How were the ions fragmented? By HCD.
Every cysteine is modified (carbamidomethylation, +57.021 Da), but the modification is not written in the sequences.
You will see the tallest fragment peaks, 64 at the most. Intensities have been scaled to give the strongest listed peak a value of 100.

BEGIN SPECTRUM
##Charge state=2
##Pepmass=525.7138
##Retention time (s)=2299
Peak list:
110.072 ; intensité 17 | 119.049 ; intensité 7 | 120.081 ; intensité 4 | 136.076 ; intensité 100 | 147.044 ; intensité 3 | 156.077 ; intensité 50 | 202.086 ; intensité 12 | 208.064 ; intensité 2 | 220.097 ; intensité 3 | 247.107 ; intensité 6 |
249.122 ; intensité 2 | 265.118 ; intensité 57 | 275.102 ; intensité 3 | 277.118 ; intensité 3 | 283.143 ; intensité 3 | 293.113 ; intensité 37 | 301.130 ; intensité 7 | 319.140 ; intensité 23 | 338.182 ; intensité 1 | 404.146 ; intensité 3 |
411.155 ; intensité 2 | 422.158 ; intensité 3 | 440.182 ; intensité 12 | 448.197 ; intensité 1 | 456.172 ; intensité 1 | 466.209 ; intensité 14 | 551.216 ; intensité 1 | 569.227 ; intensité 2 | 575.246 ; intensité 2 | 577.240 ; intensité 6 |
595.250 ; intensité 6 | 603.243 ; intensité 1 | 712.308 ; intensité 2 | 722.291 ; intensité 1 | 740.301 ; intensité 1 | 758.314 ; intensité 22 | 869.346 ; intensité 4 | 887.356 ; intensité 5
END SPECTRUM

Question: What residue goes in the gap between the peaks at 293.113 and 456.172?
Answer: The interval measures 163.059 and matches tyrosine (Y), residue mass 163.063.

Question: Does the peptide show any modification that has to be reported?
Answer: No.

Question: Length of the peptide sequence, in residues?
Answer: 7 amino acid residues.

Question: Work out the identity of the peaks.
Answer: 156.077 -> y1 +H, 319.140 -> y2 +Y, 466.209 -> y3 +F, 595.250 -> y4 +E, 758.314 -> y5 +Y, 887.356 -> y6 +E, 293.113 -> b2 +YE, 456.172 -> b3 +Y, 301.130 -> y2-H2O, 448.197 -> y3-H2O, 577.240 -> y4-H2O, 740.301 -> y5-H2O, 869.346 -> y6-H2O, 275.102 -> b2-H2O, 265.118 -> a2, 249.122 -> internal-EF-CO, 277.118 -> internal-EF, 404.146 -> internal-EYE-H2O, 422.158 -> internal-EYE, 440.182 -> internal-YEF, 569.227 -> internal-EYEF, 603.243 -> internal-YEFY, 110.072 -> H immonium, 120.081 -> F immonium, 136.076 -> Y immonium

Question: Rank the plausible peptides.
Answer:
1. YEYEFYH 0.99